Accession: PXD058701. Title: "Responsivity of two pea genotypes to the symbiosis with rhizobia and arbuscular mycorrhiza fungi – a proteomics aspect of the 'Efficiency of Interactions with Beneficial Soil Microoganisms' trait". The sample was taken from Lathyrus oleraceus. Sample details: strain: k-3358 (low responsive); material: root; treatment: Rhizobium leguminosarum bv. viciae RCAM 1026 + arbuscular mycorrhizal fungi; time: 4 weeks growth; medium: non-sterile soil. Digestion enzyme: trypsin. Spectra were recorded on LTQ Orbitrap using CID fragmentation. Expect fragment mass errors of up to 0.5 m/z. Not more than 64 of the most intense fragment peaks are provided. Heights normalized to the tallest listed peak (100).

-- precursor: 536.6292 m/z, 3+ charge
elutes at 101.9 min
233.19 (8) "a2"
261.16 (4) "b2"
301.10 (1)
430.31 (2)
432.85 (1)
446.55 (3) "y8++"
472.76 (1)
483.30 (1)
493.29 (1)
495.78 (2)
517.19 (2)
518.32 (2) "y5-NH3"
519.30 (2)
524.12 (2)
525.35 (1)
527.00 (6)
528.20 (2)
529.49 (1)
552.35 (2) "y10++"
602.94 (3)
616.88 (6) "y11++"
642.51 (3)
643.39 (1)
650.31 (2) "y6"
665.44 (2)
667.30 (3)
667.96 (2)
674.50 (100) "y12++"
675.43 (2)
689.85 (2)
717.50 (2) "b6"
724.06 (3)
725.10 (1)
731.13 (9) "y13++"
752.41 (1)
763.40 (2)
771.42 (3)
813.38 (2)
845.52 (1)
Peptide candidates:
1) FIDELVKIDFPGSK | 99%
Modified residues: none | Formula: C76H118N16O22 | Theoretical neutral mass: 1606.8607 Da | Intensity explained: 71% | Backbone bonds with an ion: 6 of 13 | Protein: Plasma membrane-associated cation-binding protein 1 (KIW84_014233, A0A9D5BM68) | Residues: 88-101 | Species: Pisum sativum | Neutral mass: 1606.866 Da